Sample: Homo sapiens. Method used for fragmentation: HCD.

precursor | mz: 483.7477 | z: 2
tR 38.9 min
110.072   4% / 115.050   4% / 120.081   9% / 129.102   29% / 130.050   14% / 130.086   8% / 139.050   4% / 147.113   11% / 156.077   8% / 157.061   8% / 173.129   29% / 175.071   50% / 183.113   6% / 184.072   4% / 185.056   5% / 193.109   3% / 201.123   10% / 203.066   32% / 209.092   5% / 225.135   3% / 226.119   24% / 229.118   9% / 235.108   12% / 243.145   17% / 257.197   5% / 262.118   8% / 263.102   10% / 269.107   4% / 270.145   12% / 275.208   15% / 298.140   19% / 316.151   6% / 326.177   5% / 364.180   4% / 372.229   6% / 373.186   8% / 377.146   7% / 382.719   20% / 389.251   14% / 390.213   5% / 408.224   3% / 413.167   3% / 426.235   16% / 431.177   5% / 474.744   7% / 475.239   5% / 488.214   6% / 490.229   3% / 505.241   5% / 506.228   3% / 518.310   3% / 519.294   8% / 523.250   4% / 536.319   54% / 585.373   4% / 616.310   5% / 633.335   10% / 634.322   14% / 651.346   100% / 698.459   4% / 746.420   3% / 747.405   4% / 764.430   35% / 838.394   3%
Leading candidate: DSLDFNKK, probability 0.99
Formula: C42H67N11O15 | Calculated mass: 965.4818 Da | Matched intensity: 82% | Bond coverage: 7 of 7
Identified fragments:
110.072   4% "?" / 115.050   4% "?" / 120.081   9% "immonium F" / 129.102   29% "y1-H2O" / 130.050   14% "?" / 130.086   8% "y1-NH3" / 139.050   4% "?" / 147.113   11% "y1" / 156.077   8% "?" / 157.061   8% "?" / 173.129   29% "internal SL-CO" / 175.071   50% "a2" / 183.113   6% "internal SL-H2O" / 184.072   4% "?" / 185.056   5% "b2-H2O" / 193.109   3% "?" / 201.123   10% "internal SL" / 203.066   32% "b2" / 209.092   5% "?" / 225.135   3% "?" / 226.119   24% "?" / 229.118   9% "internal LD" / 235.108   12% "internal DF-CO" / 243.145   17% "internal NK" / 257.197   5% "y2-H2O" / 262.118   8% "internal FN" / 263.102   10% "internal DF" / 269.107   4% "?" / 270.145   12% "?" / 275.208   15% "y2" / 298.140   19% "b3-H2O" / 316.151   6% "b3" / 326.177   5% "y5²⁺" / 364.180   4% "?" / 372.229   6% "y3-NH3" / 373.186   8% "?" / 377.146   7% "internal DFN" / 382.719   20% "y6²⁺" / 389.251   14% "y3" / 390.213   5% "internal FNK" / 408.224   3% "?" / 413.167   3% "b4-H2O" / 426.235   16% "y7²⁺" / 431.177   5% "b4" / 474.744   7% "parent-H2O²⁺" / 475.239   5% "parent-NH3²⁺" / 488.214   6% "?" / 490.229   3% "internal LDFN" / 505.241   5% "internal DFNK" / 506.228   3% "?" / 518.310   3% "y4-H2O" / 519.294   8% "y4-NH3" / 523.250   4% "?" / 536.319   54% "y4" / 585.373   4% "?" / 616.310   5% "?" / 633.335   10% "y5-H2O" / 634.322   14% "y5-NH3" / 651.346   100% "y5" / 698.459   4% "?" / 746.420   3% "y6-H2O" / 747.405   4% "y6-NH3" / 764.430   35% "y6" / 838.394   3% "?"